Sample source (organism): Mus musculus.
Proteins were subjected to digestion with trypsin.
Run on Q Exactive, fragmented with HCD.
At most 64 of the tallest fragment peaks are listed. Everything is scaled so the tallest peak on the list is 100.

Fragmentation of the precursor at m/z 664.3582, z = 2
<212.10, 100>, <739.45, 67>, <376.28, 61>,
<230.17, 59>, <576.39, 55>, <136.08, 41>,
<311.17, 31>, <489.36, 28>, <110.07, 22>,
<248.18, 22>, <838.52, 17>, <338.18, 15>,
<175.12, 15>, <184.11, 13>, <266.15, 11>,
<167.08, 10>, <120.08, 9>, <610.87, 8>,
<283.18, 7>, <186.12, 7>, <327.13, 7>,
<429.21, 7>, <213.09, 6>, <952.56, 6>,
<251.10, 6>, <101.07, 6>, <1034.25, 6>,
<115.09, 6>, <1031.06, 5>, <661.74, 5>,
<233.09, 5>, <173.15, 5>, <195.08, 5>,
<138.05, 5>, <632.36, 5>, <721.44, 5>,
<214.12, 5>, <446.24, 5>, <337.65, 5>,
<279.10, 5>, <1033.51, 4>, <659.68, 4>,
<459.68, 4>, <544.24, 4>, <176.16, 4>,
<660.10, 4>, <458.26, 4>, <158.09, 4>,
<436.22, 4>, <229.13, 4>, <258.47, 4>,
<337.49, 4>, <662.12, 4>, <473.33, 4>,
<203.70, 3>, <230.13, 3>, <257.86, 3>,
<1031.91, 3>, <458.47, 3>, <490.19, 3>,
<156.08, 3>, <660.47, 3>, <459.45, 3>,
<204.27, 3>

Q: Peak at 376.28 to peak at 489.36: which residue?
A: The gap is 113.08, which matches leucine or isoleucine (L/I), residue mass 113.08.

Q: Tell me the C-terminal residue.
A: K (lysine).

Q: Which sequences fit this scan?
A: YDPNVYSIK[+229.1629]
Posterior probability: 0.99
Also possible: none close

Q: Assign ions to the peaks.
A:
ion	m/z
imm Y	136.08
tag ion	230.17
a(2)	251.10
b(2)	279.10
PNV internal	311.17
DPN internal	327.13
y(1)	376.28
y(2)	489.36
b(4)	490.19
y(3)	576.39
y(4)-H2O	721.44
y(4)	739.45
y(5)	838.52
y(6)	952.56